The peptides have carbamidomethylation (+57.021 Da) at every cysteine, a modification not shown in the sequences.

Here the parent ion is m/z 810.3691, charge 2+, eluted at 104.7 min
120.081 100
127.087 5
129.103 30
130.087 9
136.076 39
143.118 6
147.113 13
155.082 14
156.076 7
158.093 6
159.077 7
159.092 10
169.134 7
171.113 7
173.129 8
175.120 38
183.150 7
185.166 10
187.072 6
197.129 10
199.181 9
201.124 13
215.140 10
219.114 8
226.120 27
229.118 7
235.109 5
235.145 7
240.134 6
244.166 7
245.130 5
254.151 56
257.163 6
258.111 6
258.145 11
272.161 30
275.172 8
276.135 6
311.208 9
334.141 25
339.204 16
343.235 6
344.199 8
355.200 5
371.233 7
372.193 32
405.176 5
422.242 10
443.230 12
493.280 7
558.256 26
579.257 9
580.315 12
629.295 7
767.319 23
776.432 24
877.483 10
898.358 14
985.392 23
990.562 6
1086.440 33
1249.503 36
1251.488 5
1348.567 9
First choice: ASIVYTSMGMSMADR, 99%
Theoretical neutral mass: 1618.7153 Da
Intensity explained: 36%
Backbone bonds with an ion: 9 of 14
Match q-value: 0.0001
Residues whose order the peaks leave open: A1-S2, G9-M10, S11-D14
Identified fragments: 136.08 [immonium Y], 158.09 [y1-NH3], 159.08 [b2], 175.12 [y1], 244.17 [a3], 254.15 [b3-H2O], 272.16 [b3], 343.24 [a4], 371.23 [b4], 579.26 [y5], 767.32 [y7], 898.36 [y8], 985.39 [y9], 1086.44 [y10], 1249.50 [y11], 1348.57 [y12]

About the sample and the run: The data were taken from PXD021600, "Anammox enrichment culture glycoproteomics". The study's record names Candidatus Kuenenia stuttgartensis and Candidatus Brocadia sapporoensis. Conditions of this sample: material: enrichment culture biomass. Cleaved with trypsin. Instrument = Q Exactive; fragmentation = HCD.